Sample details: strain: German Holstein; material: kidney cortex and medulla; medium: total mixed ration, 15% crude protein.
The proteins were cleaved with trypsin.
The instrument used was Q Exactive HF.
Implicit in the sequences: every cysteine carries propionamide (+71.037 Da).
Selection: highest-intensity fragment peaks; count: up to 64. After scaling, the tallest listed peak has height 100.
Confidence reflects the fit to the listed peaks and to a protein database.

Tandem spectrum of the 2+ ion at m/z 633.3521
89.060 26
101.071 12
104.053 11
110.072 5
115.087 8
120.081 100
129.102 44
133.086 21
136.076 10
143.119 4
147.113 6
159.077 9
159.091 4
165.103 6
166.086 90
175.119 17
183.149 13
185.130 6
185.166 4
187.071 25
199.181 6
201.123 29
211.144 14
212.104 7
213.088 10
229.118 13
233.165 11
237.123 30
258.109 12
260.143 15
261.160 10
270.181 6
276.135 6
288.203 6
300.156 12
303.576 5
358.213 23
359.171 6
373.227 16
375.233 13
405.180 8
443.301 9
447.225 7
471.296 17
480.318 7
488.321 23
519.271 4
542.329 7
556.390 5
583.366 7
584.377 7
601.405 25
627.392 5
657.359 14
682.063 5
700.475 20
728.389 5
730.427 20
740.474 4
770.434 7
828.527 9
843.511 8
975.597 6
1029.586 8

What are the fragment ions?
166.086 y1 +F; 237.123 y2 +A; 260.143 b2 +MK; 373.227 b3 +L; 583.366 b5 +PI; 730.427 b6 +F; 843.511 b7 +I; 1029.586 b9 +AD; 405.180 y4-H2O; 258.109 internal ADA; 300.156 internal IAD; 358.213 internal PIF; 447.225 internal FIAD; 471.296 internal LPIF; 657.359 internal PIFIAD; 104.053 Imm-M; 120.081 Imm-F

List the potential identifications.
MKLPIFIADAF
How sure: 99%

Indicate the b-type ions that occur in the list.
b2, b3, b5, b6, b7 and b9.

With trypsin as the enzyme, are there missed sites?
1 found, after K2.

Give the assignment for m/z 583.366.
The peak at m/z 583.366 is b5: the first 5 residues (MKLPI), charge 1+.